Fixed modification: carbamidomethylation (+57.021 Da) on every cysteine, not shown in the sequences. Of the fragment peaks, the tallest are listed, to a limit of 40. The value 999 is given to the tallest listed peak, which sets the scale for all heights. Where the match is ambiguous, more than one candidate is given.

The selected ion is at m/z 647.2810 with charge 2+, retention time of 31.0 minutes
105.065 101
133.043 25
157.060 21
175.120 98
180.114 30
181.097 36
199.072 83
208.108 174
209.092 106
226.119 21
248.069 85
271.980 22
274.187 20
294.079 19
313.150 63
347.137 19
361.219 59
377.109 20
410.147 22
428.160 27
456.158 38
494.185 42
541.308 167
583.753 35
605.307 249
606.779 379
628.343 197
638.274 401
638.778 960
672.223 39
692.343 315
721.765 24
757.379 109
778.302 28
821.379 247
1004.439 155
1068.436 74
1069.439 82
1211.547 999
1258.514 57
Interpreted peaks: 175.120: y1+ +R | 274.187: y2+ +V | 361.219: y3+ +S | 605.307: y5+ +PM(ox) | 692.343: y6+ +S | 821.379: y7+ +E | 1068.436: y9+ +SC | 226.119: b2+ +QP | 313.150: b3+ +S | 541.308: y5-CH4SO+ | 628.343: y6-CH4SO+ | 757.379: y7-CH4SO+ | 1004.439: y9-CH4SO+ | 208.108: b2-H2O+ | 209.092: b2-NH3+ | 456.158: b4-NH3+ | 672.223: b6-NH3+ | 638.274: prec-H2O++ | 638.778: prec-NH3++ | 248.069: internal SC | 133.043: imm(C(cam)) | 1069.439: y9+ isotope
First choice: QPSCESPM(ox)SVR
Confidence: very high
Theoretical neutral mass: 1292.5489 Da; Precursor error: -1.1 ppm; Matched intensity: 65%; Cleavages seen: 8 of 10; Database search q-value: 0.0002; Order taken from the database: Q1-P2, P7-M8

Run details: The biological source of the sample is Drosophila melanogaster. The sample: strain: w1118; material: sperm from seminal vesicles; time: 7 days old; medium: cornmeal medium. The proteins underwent trypsin digestion. These spectra were measured on Q Exactive.